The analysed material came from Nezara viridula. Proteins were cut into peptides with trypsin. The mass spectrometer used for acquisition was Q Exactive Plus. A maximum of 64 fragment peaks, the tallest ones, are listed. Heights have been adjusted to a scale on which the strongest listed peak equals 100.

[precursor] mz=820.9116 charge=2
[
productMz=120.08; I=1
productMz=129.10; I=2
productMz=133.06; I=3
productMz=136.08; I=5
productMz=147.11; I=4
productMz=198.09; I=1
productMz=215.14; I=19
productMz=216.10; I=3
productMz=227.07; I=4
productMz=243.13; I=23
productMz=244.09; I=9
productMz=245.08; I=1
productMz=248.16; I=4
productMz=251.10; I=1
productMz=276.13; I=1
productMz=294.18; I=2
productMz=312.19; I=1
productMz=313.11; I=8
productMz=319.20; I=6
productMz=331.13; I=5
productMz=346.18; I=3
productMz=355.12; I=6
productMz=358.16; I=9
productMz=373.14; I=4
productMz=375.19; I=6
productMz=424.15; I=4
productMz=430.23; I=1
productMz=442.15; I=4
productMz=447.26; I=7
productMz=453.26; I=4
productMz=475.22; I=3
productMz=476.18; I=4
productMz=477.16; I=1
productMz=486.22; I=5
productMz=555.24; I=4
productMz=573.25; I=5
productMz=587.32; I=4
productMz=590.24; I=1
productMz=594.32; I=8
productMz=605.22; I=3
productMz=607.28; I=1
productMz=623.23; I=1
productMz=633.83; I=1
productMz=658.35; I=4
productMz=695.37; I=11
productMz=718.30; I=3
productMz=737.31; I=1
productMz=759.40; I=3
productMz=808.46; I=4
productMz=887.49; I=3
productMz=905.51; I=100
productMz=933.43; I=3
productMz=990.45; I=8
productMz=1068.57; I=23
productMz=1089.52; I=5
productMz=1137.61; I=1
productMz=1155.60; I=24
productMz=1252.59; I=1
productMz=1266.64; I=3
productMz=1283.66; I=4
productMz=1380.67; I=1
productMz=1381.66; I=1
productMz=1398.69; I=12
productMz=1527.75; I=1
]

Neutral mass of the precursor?
1639.809 Da, from (m/z − 1.00728) × 2.

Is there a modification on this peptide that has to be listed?
No.

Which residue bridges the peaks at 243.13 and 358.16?
gap=115.03; residue=aspartate (D); residue mass=115.03

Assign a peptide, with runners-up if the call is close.
1. IEDQSYPLTFQATK	99%

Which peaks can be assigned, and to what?
120.08: imm F, 129.10: y1-H2O, 136.08: imm Y, 147.11: y1, 198.09: int. QS-H2O, 215.14: a2, 216.10: int. QS, 227.07: int. ED-H2O, 243.13: b2, 244.09: int. DQ, 245.08: int. ED, 248.16: y2, 251.10: int. SY, 276.13: int. FQ, 294.18: int. PLT-H2O, 312.19: int. PLT, 313.11: int. DQS-H2O, 319.20: y3, 331.13: int. DQS, 355.12: int. EDQ-H2O, 358.16: b3, 373.14: int. EDQ, 430.23: y4-NH3, 447.26: y4, 453.26: y8 2+, 486.22: b4, 555.24: b5-H2O, 573.25: b5, 587.32: int. PLTFQ, 594.32: y5, 658.35: int. PLTFQA, 695.37: y6, 718.30: b6-H2O, 808.46: y7, 887.49: y8-H2O, 905.51: y8, 1068.57: y9, 1155.60: y10, 1266.64: y11-NH3, 1283.66: y11, 1380.67: y12-H2O, 1381.66: y12-NH3, 1398.69: y12, 1527.75: y13
Likely also present: FNQYVGPVC(cam)MPSSR (2+), giving 737.31: y6, 933.43: y8, 990.45: y9, 1089.52: y10